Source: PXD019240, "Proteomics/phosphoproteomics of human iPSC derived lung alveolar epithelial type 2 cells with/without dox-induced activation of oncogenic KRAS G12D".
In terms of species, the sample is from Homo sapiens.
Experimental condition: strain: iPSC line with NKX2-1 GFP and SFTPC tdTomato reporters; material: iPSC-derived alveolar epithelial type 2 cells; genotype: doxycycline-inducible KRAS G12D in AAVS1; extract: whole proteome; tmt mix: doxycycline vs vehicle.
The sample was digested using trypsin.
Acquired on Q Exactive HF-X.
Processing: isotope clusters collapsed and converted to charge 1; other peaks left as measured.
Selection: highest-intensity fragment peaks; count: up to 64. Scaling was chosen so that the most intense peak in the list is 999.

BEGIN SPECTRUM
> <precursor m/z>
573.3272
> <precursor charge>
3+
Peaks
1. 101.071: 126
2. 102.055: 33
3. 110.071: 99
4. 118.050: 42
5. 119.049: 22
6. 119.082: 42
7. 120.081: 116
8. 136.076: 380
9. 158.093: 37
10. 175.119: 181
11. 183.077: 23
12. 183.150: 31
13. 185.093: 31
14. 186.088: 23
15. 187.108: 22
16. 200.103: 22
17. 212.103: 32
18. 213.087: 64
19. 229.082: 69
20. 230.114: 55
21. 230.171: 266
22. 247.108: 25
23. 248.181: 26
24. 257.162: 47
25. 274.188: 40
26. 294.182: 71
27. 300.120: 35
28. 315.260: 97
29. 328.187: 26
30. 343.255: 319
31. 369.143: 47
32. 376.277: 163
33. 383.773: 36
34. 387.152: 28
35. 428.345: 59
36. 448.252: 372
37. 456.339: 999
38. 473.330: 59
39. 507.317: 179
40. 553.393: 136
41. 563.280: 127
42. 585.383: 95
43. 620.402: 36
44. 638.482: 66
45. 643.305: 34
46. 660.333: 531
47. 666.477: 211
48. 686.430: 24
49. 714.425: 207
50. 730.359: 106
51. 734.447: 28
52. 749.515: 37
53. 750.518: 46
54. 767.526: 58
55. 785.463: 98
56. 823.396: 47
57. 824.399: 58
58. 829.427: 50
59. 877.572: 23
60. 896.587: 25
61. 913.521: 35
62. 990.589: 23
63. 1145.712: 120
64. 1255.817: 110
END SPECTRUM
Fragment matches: y1 +R 175.119; y2 +V 274.188; y4 +SS 448.252; y5 +D 563.280; y6 +P 660.333; y7 +Y 823.396; b1 +[TMT6plex]-L 343.255; b2 +L 456.339; b3 +P 553.393; b4 +L 666.477; b5 +T 767.526; y1-NH3 158.093; y2-NH3 257.162; y6-NH3 643.305; b5-H2O 749.515; b6-H2O 877.572; a1 315.260; a2 428.345; a4 638.482; internal PD-CO 185.093; internal SV 187.108; internal TQ-H2O 212.103; internal PD 213.087; internal TQ 230.114; internal PDS 300.120; internal PDSS 387.152; immonium Q 101.071; immonium Y 136.076; whole tag 230.171
Candidate sequences:
  [TMT6plex]-LLPLTQYPDSSVR [0.99]
Modifications: a TMT 6/10/11-plex tag on the N-terminus
Calculated mass: 1716.9613 Da
Precursor mass error: -0.9 ppm
Intensity explained: 67%
Bond coverage: 11 of 12
Protein: Protein HGH1 homolog (HGH1, Q9BTY7)
Protein positions: 204-216
Measured neutral mass: 1716.960 Da
Residues whose order the peaks leave open: none